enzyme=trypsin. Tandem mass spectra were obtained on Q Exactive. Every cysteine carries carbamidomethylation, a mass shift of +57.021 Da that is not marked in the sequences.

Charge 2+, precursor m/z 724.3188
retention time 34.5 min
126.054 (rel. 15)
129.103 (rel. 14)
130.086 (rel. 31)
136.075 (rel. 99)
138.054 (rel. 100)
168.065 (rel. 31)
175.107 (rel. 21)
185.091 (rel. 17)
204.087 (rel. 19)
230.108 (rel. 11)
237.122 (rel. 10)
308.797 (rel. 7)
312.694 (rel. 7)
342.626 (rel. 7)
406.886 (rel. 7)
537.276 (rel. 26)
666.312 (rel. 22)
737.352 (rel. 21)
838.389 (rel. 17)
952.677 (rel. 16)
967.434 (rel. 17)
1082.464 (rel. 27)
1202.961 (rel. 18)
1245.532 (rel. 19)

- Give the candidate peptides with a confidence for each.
  TTYDETAEAQYR
Chance of being right: 0.99

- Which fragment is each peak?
  y4	537.276
y5	666.312
y6	737.352
y7	838.389
y8	967.434
y9	1082.464
y10	1245.532
b2-H2O	185.091
a2	175.107
imm. Y	136.075

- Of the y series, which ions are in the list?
  y4, y5, y6, y7, y8, y9 and y10.